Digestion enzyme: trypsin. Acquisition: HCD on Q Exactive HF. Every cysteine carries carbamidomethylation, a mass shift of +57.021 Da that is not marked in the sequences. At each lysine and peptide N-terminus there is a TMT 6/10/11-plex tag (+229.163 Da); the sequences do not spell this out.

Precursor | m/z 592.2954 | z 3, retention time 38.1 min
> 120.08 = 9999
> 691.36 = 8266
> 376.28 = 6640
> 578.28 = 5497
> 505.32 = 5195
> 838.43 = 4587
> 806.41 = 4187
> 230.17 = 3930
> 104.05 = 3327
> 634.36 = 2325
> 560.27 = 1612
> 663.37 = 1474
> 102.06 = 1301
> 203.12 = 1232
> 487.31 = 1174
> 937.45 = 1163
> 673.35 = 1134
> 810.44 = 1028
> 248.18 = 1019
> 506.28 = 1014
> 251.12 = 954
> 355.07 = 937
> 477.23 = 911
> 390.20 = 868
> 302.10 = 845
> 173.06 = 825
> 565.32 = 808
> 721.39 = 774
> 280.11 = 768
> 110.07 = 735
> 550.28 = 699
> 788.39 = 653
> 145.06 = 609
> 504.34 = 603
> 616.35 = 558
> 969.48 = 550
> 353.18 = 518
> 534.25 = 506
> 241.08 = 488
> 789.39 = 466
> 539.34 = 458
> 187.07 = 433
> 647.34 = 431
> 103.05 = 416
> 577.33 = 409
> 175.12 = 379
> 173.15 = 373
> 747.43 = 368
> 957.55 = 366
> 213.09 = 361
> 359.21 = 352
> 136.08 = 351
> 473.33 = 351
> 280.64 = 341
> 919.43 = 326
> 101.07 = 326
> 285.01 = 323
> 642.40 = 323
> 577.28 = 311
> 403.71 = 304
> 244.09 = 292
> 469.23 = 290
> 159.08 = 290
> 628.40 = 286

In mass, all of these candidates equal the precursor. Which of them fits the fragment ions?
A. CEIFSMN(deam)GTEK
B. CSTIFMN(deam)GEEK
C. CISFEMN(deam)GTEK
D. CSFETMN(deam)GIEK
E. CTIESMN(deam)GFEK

Answer: B

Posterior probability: 0.95
Peaks accounted for:
102.06 immonium E
104.05 immonium M
120.08 immonium F
145.06 N(deam)G-CO internal
159.08 GE-CO internal
173.06 N(deam)G internal
187.07 GE internal
230.17 intact tag
302.10 N(deam)GE internal
376.28 y1
390.20 b1
403.71 y5²⁺
469.23 y6²⁺
477.23 b2
487.31 y2-H2O
505.32 y2
534.25 y7-NH3²⁺
550.28 a3
560.27 b3-H2O
578.28 b3
616.35 y3-H2O
634.36 y3
663.37 a4
673.35 b4-H2O
691.36 b4
788.39 y5-H2O
789.39 y5-NH3
806.41 y5
810.44 a5
838.43 b5
919.43 y6-H2O
937.45 y6
969.48 b6